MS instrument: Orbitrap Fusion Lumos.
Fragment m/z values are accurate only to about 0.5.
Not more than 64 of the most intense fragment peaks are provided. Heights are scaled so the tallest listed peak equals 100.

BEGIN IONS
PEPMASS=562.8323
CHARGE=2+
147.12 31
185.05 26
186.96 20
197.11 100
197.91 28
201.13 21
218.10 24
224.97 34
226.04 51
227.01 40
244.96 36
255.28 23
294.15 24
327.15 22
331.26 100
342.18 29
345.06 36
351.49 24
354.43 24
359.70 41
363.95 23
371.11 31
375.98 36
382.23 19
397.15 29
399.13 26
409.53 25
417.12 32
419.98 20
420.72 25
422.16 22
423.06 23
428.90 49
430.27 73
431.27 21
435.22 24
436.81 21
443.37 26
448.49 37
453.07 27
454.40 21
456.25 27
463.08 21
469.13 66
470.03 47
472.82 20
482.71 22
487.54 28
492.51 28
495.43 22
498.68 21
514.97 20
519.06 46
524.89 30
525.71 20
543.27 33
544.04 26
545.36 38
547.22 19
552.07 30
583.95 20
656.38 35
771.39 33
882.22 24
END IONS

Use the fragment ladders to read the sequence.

Taking the precursor at m/z 562.8323 with its charge of 2+, we get a neutral mass of 1123.650 Da.

We read the y series from the C-terminus, starting from water plus a proton (19.018):
y1 147.12: +128.10 = K/Q
y2 218.10: +70.98 = A
y3 331.26: +113.16 = L/I
y4 430.27: +99.01 = V
y5 543.27: +113.00 = L/I
y6 656.38: +113.11 = L/I
y7 771.39: +115.01 = D
The gap from the last y ion to the whole peptide (MH+) is 353.27, which corresponds to an unresolved gap

Beginning at a proton (1.007), read the b ions from the N-terminus:
b2 224.97: +223.96 = a gap, perhaps H + S
b4 469.13: +244.16 = a gap, perhaps D + E, or F + P, or L/I + M, or M(+15.99) + P

Given the precursor mass, the b ion at 224.97 and the y ion at 771.39 break bonds that are 129.30 apart: E

These steps get as far as <223.96>EDLLVLA(K/Q), leaving the gaps open. L stands for leucine or isoleucine, which have the same mass.

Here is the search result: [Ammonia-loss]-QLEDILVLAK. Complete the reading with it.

- [Ammonia-loss]-QL: calculated 224.116, observed 223.96
Whole peptide: calculated 1123.649 Da, measured 1123.650.

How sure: secure, 99%
Identified fragments:
* 197.11 = a2
* 331.26 = y3
* 430.27 = y4
* 469.13 = b4
* 656.38 = y6
* 224.97 = b2
* 771.39 = y7
* 543.27 = y5
* 147.12 = y1
* 218.10 = y2
* 431.27 = y4 13C